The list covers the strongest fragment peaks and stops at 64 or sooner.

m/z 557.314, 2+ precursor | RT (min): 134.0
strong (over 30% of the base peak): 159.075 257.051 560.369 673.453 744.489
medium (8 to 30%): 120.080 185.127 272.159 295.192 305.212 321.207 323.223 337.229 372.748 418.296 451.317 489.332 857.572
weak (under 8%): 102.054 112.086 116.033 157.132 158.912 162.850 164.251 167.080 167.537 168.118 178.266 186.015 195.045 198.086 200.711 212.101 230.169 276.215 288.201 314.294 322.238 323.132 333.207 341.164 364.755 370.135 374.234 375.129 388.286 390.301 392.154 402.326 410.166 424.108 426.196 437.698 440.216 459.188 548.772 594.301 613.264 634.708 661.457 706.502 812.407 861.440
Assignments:
mz,ion
186.015,y1+ +S(ph)
257.051,y2+ +A
370.135,y3+ +L
418.296,b1+ +(tmtpro)-L
489.332,b2+ +A
560.369,b3+ +A
673.453,b4+ +L
744.489,b5+ +A
857.572,b6+ +L
159.075,y2-H3PO4+
272.159,y3-H3PO4+
390.301,a1+
157.132,int. AL-CO
185.127,int. AL
305.212,whole tag
Hits: {"(tmtpro)-LAALALAS(ph)": 0.99}
Modified residues: a TMTpro tag on the N-terminus and phosphorylation on S8
Formula: C41[13C]7H86N9[15N]2O16P
Calculated monoisotopic mass: 1112.6167 Da
Bonds covered: 7 of 7
Observed mass: 1112.613 Da
Order taken from the database: none

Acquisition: Recorded for this sample: fraction: 5. Enzymatic digestion was performed using trypsin. Frag. method: HCD.